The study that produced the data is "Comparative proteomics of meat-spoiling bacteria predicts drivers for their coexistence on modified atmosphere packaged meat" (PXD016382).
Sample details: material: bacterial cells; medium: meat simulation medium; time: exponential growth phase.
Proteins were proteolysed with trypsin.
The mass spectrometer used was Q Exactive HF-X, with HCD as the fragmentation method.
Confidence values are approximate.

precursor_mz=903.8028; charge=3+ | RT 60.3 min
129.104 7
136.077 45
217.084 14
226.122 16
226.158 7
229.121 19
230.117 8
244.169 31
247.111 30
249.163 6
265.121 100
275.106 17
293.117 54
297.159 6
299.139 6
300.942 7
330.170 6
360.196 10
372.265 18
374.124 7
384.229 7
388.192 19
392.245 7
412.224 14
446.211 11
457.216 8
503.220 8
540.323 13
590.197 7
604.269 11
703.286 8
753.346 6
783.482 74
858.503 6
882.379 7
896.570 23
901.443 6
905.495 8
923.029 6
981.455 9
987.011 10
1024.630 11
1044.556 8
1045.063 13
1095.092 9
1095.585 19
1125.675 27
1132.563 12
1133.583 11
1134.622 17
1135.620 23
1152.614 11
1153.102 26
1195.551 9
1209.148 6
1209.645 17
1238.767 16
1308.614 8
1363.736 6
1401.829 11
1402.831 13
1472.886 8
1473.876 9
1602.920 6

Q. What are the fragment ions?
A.
y1-H2O: 129.104
imm(Y): 136.077
internal DT: 217.084
y2-H2O: 226.158
internal LD: 229.121
internal TQ: 230.117
y2: 244.169
a2: 265.121
b2-H2O: 275.106
b2: 293.117
internal PSN: 299.139
internal LDT: 330.170
y3: 372.265
internal DEE: 374.124
b3-H2O: 388.192
y7++: 392.245
internal LPSN: 412.224
b4-H2O: 503.220
internal PSNIK: 540.323
b5-H2O: 604.269
y7: 783.482
y8: 896.570
y9: 1024.630
y18++: 1044.556
y18++ iso1: 1045.063
y19++: 1095.092
y19++ iso1: 1095.585
y10: 1125.675
y21++: 1209.148
y21++ iso1: 1209.645
y11: 1238.767
y12: 1401.829
y12 iso1: 1402.831

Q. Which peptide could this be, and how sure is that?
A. EYLDTDEELEAYLTQLPSNIKPK
How sure: almost certain

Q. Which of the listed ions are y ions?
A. y2, y3, y7, y8, y9, y10, y11, y12, y18, y19 and y21.

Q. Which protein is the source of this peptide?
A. DNA gyrase subunit B (gyrB, A0AB35FYF1, Leuconostoc gelidum), residues 578 to 600; the same sequence is also encoded elsewhere (other genes: 1).